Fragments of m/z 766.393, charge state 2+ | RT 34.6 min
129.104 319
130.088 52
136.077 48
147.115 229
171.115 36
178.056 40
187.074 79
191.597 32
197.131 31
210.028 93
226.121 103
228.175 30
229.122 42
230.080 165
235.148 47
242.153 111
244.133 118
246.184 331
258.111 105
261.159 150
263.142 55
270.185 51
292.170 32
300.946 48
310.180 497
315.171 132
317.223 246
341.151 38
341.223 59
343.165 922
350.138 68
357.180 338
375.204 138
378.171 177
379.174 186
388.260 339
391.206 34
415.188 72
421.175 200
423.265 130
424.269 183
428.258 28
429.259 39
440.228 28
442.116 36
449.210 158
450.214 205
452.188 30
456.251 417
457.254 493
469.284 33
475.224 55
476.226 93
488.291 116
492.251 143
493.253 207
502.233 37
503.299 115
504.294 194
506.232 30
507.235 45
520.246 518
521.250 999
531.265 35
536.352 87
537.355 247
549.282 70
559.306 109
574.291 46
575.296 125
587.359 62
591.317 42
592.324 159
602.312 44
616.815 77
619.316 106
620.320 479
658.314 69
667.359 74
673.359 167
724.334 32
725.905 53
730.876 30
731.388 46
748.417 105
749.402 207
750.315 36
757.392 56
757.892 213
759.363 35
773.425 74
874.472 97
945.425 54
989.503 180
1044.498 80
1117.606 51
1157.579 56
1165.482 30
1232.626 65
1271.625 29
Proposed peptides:
  ADIDKDTGEVLNNK, probability 99%
Elemental formula: C63H106N18O26; Explained intensity: 19%; Backbone bonds with an ion: 12 of 13; Observed mass: 1530.771 Da; Order not fixed by the main ion series: G8-E9
Peak assignments:
y1	147.115
y2	261.159
y3	375.204
y4	488.291
y5	587.359
y7	773.425
y8	874.472
y9	989.503
y10	1117.606
y10^2	559.306
y11	1232.626
y11^2	616.815
y12^2	673.359
y13^2	730.876
b2	187.074
b4	415.188
b6	658.314
b7	759.363
b9	945.425
b10	1044.498
b11	1157.579
b12	1271.625
y1-18	129.104
y1-17	130.088
y2-17	244.133
precursor-18^2	757.392

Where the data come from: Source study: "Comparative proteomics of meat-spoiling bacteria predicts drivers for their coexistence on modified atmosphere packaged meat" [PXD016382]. Experimental condition: material: bacterial cells; medium: meat simulation medium; time: exponential growth phase. Digested with trypsin. Spectra from Q Exactive HF-X, fragmentation method HCD.